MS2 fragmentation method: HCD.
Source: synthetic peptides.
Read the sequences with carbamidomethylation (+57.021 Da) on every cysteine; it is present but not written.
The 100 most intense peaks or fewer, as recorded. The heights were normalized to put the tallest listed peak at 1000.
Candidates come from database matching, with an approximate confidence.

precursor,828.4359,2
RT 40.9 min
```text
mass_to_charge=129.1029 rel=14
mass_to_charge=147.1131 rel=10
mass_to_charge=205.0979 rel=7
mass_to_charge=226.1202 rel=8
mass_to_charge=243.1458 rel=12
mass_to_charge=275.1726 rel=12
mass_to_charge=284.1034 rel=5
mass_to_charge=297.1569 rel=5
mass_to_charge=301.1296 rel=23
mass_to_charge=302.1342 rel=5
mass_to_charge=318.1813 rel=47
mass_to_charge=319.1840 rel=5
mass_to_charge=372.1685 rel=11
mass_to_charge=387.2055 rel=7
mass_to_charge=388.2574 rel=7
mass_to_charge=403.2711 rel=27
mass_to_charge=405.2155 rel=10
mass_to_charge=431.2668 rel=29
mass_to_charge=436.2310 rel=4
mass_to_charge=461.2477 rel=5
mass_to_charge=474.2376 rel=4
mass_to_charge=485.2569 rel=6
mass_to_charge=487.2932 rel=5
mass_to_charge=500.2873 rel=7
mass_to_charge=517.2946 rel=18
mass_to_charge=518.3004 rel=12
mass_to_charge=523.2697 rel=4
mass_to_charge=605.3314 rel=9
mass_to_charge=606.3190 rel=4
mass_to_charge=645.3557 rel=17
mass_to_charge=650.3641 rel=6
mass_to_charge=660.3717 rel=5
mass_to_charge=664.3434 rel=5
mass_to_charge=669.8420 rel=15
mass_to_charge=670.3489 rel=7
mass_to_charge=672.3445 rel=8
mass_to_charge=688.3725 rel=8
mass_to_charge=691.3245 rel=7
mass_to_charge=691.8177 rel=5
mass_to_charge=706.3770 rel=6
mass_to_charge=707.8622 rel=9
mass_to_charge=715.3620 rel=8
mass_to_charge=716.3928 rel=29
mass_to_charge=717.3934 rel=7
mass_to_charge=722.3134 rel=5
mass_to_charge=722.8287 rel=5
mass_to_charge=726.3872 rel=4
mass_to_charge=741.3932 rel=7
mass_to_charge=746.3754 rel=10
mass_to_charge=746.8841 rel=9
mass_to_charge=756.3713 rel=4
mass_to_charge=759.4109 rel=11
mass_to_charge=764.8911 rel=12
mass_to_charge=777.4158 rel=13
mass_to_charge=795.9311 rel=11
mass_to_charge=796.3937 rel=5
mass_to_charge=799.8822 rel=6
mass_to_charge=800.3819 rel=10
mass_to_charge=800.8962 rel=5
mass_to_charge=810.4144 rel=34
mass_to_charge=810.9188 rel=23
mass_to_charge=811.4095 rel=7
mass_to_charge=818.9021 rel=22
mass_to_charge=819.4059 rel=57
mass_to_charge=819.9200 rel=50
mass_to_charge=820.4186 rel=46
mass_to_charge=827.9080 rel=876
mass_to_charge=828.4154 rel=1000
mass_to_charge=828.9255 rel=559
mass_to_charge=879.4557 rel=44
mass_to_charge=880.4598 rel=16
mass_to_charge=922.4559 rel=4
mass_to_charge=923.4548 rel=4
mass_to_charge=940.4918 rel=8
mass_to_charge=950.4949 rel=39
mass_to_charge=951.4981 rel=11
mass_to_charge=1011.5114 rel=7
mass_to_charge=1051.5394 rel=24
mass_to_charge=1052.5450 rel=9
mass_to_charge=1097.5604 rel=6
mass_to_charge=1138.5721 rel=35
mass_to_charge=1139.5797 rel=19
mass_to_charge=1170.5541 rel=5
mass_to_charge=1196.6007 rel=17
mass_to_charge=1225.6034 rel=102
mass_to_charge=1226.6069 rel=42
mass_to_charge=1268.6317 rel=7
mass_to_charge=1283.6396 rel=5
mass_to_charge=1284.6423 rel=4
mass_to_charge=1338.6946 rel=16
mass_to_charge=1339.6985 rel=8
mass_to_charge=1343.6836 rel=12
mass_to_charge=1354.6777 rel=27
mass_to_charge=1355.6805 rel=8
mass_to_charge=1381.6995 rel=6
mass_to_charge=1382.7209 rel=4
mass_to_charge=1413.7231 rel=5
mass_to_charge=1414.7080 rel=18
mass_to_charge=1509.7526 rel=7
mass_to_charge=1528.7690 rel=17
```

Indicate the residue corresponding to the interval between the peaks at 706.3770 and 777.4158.
Delta = 71.0388; match: alanine (A) (residue mass 71.0371).

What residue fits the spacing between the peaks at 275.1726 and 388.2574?
Spacing 113.0848 -> leucine or isoleucine (L/I), residue mass 113.0841.

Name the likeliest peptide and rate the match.
1) FGLISSTAYAQEIQK (near certain, 99%)

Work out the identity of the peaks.
1225.6034,y11
819.9200,parent-NH3++
318.1813,b3
820.4186,parent-NH3++ isotope
879.4557,y7
1226.6069,y11 isotope
950.4949,y8
1138.5721,y10
716.3928,y6
431.2668,b4
403.2711,a4
1051.5394,y9
1139.5797,y10 isotope
517.2946,y4
645.3557,y5
880.4598,y7 isotope
1338.6946,y12
669.8420,y12++
129.1029,y1-H2O
777.4158,b8
275.1726,y2
518.3004,y4 isotope
951.4981,y8 isotope
759.4109,b8-H2O
147.1131,y1
746.3754,y14-NH3++
1052.5450,y9 isotope
605.3314,b6
1339.6985,y12 isotope
940.4918,b9
688.3725,b7-H2O
717.3934,y6 isotope
1268.6317,b12
670.3489,y12++ isotope
388.2574,y3
1011.5114,b10
1509.7526,b14
205.0979,b2
500.2873,b5-H2O
1381.6995,b13
706.3770,b7
319.1840,b3 isotope
726.3872,y13++
923.4548,b9-H2O isotope
922.4559,b9-H2O

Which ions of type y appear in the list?
y1, y2, y3, y4, y5, y6, y7, y8, y9, y10, y11, y12 and y13.

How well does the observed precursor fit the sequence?
The m/z should be 828.4356 in theory, so the error is +0.4 ppm.

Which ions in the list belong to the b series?
b2, b3, b4, b6, b7, b8, b9, b10, b12, b13 and b14.